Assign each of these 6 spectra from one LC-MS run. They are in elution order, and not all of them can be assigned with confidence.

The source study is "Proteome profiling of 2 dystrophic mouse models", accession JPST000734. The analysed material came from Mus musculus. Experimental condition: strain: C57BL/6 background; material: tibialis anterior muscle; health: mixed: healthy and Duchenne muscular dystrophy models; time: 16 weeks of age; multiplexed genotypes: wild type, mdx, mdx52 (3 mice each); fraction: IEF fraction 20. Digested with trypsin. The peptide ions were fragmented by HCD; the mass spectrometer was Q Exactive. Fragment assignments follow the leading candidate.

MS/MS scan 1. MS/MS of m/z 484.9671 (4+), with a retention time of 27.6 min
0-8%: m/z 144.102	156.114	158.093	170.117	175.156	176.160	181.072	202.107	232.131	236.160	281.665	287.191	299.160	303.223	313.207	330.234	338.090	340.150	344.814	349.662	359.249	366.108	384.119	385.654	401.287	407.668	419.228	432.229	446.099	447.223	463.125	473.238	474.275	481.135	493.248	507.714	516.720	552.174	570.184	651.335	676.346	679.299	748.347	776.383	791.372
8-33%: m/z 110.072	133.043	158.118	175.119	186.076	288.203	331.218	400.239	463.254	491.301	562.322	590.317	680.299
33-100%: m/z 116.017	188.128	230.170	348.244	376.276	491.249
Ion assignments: 133.04 is C(cam) immonium; 230.17 is cleaved tag; 303.22 is a1; 331.22 is b1; 359.25 is y1-NH3; 376.28 is y1; 463.25 is a2; 473.24 is b2-H2O; 474.28 is y2-NH3; 491.25 is b2; 491.30 is y2; 562.32 is a3; 590.32 is b3; 651.34 is y3; 748.35 is y4-NH3; 776.38 is b5
Leading candidate: [TMT6plex]-TC[Carbamidomethyl]VADESAANC[Carbamidomethyl]DK[TMT6plex] with a calcium ion in place of two protons (+37.947 Da) (unlocalised)
Probability: 0.90

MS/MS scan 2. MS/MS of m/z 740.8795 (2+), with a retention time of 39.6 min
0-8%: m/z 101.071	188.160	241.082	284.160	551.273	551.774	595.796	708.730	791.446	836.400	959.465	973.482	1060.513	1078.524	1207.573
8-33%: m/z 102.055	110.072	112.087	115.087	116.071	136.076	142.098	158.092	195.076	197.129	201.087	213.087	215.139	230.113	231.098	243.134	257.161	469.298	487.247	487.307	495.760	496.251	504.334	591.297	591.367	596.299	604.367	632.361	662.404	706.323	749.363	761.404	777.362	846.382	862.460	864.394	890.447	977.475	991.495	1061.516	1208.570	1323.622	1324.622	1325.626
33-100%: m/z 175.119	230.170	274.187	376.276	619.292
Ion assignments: nothing assigned
Leading candidate: no confident match

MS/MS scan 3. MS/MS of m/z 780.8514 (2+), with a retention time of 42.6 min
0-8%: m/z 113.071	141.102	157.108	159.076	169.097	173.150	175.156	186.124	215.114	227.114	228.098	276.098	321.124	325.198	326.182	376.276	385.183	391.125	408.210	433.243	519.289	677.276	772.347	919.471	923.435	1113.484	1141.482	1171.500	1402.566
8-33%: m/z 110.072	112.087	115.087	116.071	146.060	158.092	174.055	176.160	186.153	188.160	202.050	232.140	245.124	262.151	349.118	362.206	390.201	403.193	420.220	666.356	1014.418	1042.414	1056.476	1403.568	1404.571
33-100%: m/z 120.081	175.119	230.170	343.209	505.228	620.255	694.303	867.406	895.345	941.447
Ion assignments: 112.09 is R-NH3 immonium; 120.08 is F immonium; 157.11 is y1-H2O; 158.09 is y1-NH3; 159.08 is internal-GT; 175.12 is y1; 230.17 is cleaved tag; 245.12 is y2-NH3; 262.15 is y2; 276.10 is internal-GW[Dioxidation]; 362.21 is a1; 390.20 is b1; 391.13 is internal-DGW[Dioxidation]; 403.19 is y4-NH3; 420.22 is y4; 505.23 is b2; 519.29 is y5; 620.26 is b3; 666.36 is y6; 677.28 is b4; 867.41 is y7-NH3; 895.35 is b5; 923.44 is y8-H2O; 941.45 is y8; 1014.42 is a6; 1042.41 is b6; 1056.48 is y9; 1113.48 is a7; 1141.48 is b7; 1171.50 is y10
Leading candidate: [TMT6plex]-C[Carbamidomethyl]DDGW[Dioxidation]FVGTSR
Probability: 0.90
Modifications: a TMT 6/10/11-plex tag on the N-terminus, carbamidomethylation on C1 and dioxidation on W5 | Chemical formula: C63[13C]4H98N17[15N]O23S | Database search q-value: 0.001 | Order taken from the database: G8-T9

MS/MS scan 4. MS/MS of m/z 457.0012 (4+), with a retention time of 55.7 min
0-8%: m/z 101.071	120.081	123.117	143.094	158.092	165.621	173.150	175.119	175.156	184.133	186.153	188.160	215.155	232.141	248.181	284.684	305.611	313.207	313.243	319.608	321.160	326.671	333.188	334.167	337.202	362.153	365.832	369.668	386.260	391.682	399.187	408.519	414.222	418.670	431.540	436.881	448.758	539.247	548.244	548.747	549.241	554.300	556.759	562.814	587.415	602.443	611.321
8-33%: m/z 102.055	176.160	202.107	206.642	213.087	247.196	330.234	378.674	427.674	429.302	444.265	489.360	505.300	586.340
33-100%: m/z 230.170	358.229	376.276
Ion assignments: nothing assigned
Leading candidate: unassigned

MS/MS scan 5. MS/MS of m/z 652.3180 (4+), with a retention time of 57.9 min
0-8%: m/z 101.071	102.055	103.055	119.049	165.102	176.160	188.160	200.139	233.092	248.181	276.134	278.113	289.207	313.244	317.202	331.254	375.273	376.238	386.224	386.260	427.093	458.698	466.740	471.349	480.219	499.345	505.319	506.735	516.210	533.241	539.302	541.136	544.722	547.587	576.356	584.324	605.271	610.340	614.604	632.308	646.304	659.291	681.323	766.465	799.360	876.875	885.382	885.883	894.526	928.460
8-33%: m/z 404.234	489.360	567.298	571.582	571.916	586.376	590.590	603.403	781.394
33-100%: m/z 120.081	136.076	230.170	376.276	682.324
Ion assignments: 101.07 is Q immonium; 102.06 is E immonium; 120.08 is F immonium; 136.08 is Y immonium; 230.17 is cleaved tag; 276.13 is internal-FQ; 278.11 is internal-YN; 289.21 is a1; 317.20 is b1; 376.24 is a2; 376.28 is y1; 386.22 is b2-H2O; 404.23 is b2; 471.35 is y2-H2O; 489.36 is y2; 539.30 is a3; 567.30 is b3; 586.38 is y3-NH3; 603.40 is y3; 682.32 is b4; 766.47 is y4; 781.39 is b5; 894.53 is y6; 928.46 is b6
Leading candidate: [TMT6plex]-SSYDVFQLEFNDGAYNIK[TMT6plex] + a calcium ion in place of two protons (+37.947 Da) (site open)
Probability: 0.90

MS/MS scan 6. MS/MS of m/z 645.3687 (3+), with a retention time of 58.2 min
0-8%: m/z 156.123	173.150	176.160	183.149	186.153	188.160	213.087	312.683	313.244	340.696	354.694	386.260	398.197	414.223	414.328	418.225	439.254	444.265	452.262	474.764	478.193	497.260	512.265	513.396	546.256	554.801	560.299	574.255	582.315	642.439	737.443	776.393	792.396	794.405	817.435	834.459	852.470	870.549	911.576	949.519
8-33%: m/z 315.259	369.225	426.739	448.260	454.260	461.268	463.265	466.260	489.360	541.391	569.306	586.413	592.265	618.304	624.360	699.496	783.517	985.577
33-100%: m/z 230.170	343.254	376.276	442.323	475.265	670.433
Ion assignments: nothing assigned
Leading candidate: unknown